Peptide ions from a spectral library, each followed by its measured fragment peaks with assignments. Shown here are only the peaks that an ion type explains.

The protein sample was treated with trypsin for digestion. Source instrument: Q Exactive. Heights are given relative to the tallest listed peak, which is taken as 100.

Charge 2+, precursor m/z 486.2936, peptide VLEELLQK
72.082   75 immonium V; 84.045   5 immonium E-H2O; 84.082   6 immonium K-NH3; 86.097   100 immonium L/I
129.102   9 y(1)-H2O; 147.113   10 y(1); 185.165   58 a(2); 199.181   7 internal-LL-CO
213.160   21 b(2); 215.140   6 internal-LE-CO; 227.176   8 internal-LL; 243.135   8 internal-LE
257.161   5 y(2)-H2O; 258.145   11 y(2)-NH3; 259.093   7 internal-EE; 275.172   8 y(2)
354.167   6 internal-LEE-H2O; 372.177   15 internal-LEE; 388.256   10 y(3); 501.340   6 y(4)
630.383   8 y(5); 741.415   6 y(6)-H2O; 759.432   22 y(6); 872.509   11 y(7)
Estimated confidence: very strong

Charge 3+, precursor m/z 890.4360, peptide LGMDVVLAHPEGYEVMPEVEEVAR
102.055   3 immonium E; 104.053   17 immonium M; 110.071   13 immonium H; 136.075   4 immonium Y
171.112   3 b(2); 175.118   3 y(1); 199.107   8 internal-PE-CO; 227.102   10 internal-PE
284.122   2 internal-PEG; 304.094   7 internal-GMD; 314.171   3 internal-DVV; 322.186   3 internal-LAH
417.177   3 b(4); 474.266   5 y(4); 576.230   3 internal-PEGYE; 603.309   6 y(5)
702.375   14 y(6); 831.416   3 y(7); 928.471   100 y(8); 936.479   3 b(9)
1059.501   16 y(9); 1507.709   3 y(13); 1511.724   4 b(14); 1512.715   4 b(14) isotope
1733.777   11 y(15)
Estimated confidence: very strong

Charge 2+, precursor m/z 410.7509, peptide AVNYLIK
72.082   79 immonium V; 84.081   6 immonium K-NH3; 86.097   26 immonium L/I; 87.056   3 immonium N
129.102   9 y(1)-H2O; 130.086   6 y(1)-NH3; 136.076   3 immonium Y; 143.118   100 a(2)
147.113   14 y(1); 171.113   17 b(2); 214.119   4 internal-VN; 250.119   16 internal-NY-CO
260.197   18 y(2); 277.155   5 internal-YL; 278.114   33 internal-NY; 285.156   5 b(3)
373.281   8 y(3); 377.182   6 internal-VNY; 391.198   49 internal-NYL; 536.346   8 y(4)
633.362   9 y(5)-NH3; 650.388   36 y(5); 749.453   4 y(6)
Estimated confidence: very strong